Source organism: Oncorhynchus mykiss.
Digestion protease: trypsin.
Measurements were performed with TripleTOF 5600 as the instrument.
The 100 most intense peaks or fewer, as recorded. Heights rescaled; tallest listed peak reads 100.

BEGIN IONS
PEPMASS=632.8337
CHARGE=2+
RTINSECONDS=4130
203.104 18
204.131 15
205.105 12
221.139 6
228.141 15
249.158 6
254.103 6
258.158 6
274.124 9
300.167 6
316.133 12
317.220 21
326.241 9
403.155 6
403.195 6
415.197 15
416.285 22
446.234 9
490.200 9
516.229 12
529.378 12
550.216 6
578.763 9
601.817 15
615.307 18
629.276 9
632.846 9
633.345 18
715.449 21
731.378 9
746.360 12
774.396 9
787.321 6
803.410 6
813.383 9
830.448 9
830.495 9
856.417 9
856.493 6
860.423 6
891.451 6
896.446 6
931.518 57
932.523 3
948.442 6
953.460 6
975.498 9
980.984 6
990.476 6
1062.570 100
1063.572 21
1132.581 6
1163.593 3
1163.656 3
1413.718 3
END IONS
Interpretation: TTMTDWIVLGK, probability 0.99
Modifications: none
Formula: C57H93N13O17S
Precursor error: -0.4 ppm
Explained intensity: 52%
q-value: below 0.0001
Precursor neutral mass: 1263.653 Da
Ion assignments: 203.104 -> b2 | 204.131 -> y2 | 300.167 -> internal WI | 316.133 -> b3-H2O | 317.220 -> y3 | 326.241 -> internal IVL | 415.197 -> internal DWI | 416.285 -> y4 | 529.378 -> y5 | 550.216 -> b5 | 715.449 -> y6 | 931.518 -> y8 | 932.523 -> y8 13C | 948.442 -> b8 | 1062.570 -> y9 | 1063.572 -> y9 13C | 1163.593 -> y10